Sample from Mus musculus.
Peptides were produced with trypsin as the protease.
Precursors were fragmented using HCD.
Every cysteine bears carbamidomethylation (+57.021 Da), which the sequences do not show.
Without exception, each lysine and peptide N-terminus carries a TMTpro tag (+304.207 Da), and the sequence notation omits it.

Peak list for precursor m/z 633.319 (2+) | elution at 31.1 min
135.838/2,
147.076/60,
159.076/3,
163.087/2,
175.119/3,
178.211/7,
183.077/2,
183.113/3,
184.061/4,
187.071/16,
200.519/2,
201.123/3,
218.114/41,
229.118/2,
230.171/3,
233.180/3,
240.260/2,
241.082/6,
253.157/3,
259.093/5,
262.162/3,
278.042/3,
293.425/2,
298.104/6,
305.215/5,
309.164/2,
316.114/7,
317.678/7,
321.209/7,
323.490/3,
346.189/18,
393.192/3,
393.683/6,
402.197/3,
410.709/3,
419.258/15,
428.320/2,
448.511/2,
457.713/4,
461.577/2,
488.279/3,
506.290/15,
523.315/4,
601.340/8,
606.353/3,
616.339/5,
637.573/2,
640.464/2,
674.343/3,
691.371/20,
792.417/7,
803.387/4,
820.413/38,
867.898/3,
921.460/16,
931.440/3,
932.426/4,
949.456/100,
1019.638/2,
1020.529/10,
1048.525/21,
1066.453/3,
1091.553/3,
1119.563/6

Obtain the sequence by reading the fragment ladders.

The precursor is at m/z 633.319, its charge is 2+, and its neutral mass is 1264.623 Da.

b ladder, starting at 1.007 for a proton, read from the N-terminus:
b1 419.258: +418.251 = N with the terminal +304.21
b2 506.290: +87.032 = S
b4 691.371: +185.081 = possibly A + N, or G + Q (order not shown)
b5 820.413: +129.042 = E
b6 949.456: +129.043 = E
b7 1048.525: +99.069 = V
b8 1119.563: +71.038 = A
(MH+ - H2O) less the final b ion: 128.06 = Q

The steps fix NS{185.081}EEVAQ, where a mass stands for residues that they leave open.

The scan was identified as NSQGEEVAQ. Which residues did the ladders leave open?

185.081 Da is QG, whose residues add up to 185.080.
The whole peptide comes to 1264.622 Da, against 1264.623 measured.

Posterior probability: 99%
Peaks accounted for: y1+ +Q 147.076, y2+ +A 218.114, b1+ +N 419.258, b2+ +S 506.290, b4+ +QG 691.371, b5+ +E 820.413, b6+ +E 949.456, b7+ +V 1048.525, b8+ +A 1119.563, b2-H2O+ 488.279, b3-H2O+ 616.339, b4-NH3+ 674.343, b5-NH3+ 803.387, b6-H2O+ 931.440, b6-NH3+ 932.426, a3+ 606.353, a5+ 792.417, a6+ 921.460, a7+ 1020.529, int. GE-CO 159.076, int. GE 187.071, int. EV-CO 201.123, int. EV 229.118, int. EE-H2O 241.082, int. EE 259.093, int. GEE-H2O 298.104, int. GEE 316.114, tag ion 305.215